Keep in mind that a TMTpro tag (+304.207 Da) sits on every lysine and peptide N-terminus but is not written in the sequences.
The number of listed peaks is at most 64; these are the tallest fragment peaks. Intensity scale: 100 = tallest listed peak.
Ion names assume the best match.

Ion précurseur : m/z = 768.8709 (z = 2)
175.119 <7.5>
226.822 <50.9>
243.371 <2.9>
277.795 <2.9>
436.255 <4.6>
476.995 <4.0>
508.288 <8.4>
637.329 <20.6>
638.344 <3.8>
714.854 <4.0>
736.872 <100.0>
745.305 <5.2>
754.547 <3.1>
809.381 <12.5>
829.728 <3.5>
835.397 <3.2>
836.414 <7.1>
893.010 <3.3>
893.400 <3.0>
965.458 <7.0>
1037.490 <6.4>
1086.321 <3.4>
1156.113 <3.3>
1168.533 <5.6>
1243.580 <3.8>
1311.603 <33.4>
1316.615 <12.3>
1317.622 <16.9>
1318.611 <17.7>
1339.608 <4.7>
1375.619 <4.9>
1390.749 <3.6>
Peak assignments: 175.119 [y1], 508.288 [y4], 637.329 [y5], 436.255 [b1], 638.344 [b3], 835.397 [y7-CH4SO], 1037.490 [y9-CH4SO], 836.414 [b5-CH4SO], 965.458 [b6-CH4SO], 736.872 [p-CH4SO^2+]
Top candidate: MTTM[+15.9949]DEYVAR (good, 90%)
Mods: oxidation on M4; Formula: C58[13C]7H106N14[15N]2O22S2; Monoisotopic mass: 1535.7285 Da; Error: -0.8 ppm; Matched intensity: 45%; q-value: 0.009; Precursor neutral mass: 1535.727 Da; Residues whose order the peaks leave open: M4-D5, Y7-A9

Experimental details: The sample under study is from Bdellovibrio bacteriovorus HD100. The proteins had been digested by trypsin. Mass spectrometer: Orbitrap Fusion Lumos.